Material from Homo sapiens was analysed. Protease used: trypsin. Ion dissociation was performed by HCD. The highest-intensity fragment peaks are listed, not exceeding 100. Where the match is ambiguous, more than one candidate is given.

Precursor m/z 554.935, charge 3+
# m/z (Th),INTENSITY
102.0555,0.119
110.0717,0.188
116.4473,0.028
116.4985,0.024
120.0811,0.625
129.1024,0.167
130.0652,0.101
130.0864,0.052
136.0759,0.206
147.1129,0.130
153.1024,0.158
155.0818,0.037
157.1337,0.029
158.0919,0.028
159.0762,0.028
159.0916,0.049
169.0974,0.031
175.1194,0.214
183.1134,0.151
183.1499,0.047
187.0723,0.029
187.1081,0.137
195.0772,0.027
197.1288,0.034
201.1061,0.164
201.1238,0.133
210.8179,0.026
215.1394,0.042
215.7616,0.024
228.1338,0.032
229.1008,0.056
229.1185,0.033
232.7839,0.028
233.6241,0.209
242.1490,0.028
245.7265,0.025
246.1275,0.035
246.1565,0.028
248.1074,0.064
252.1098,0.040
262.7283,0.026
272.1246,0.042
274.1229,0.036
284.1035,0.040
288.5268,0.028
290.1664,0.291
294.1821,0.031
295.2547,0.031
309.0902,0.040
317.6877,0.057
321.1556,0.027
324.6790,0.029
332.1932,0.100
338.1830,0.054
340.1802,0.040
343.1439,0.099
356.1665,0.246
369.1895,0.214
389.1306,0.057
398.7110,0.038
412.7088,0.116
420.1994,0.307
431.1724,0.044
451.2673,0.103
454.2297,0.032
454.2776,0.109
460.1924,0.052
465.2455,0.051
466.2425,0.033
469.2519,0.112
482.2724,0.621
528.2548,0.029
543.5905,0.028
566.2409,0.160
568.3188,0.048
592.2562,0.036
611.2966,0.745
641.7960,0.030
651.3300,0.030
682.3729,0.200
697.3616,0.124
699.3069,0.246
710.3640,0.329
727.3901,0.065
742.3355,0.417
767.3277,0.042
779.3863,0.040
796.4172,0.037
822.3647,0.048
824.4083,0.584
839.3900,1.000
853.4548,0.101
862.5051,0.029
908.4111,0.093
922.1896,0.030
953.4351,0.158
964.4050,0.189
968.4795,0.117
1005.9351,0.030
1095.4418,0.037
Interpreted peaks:
m/z 175.12: y1
m/z 338.18: y2
m/z 451.27: y3
m/z 611.30: y4
m/z 742.34: y5
m/z 839.39: y6
m/z 420.20: y6^2
m/z 953.44: y7
m/z 369.19: b3
m/z 482.27: b4
m/z 290.17: b5^2
m/z 710.36: b6
m/z 824.41: b7
m/z 412.71: b7^2
m/z 158.09: y1-NH3
m/z 321.16: y2-NH3
m/z 822.36: y6-NH3
m/z 465.25: b4-NH3
m/z 454.28: a4
m/z 682.37: a6
m/z 796.42: a7
m/z 201.11: PM-CO internal
m/z 201.12: DI-CO internal
m/z 229.10: PM internal
m/z 229.12: DI internal
m/z 246.13: C[+57.0215]I-CO internal
m/z 274.12: C[+57.0215]I internal
m/z 343.14: PMN internal
m/z 389.13: PMC[+57.0215] internal
m/z 136.08: imm Y
Best hit: PRDIPMNPMC[+57.0215]IYR (0.99)
PTMs: carbamidomethylation on C10
Molecular formula: C71H115N21O19S3
Theoretical neutral mass: 1661.7840 Da
Explained intensity: 55%
Backbone bonds with an ion: 10 of 12
Protein: Antithrombin-III (SERPINC1, P01008)
Organism: Homo sapiens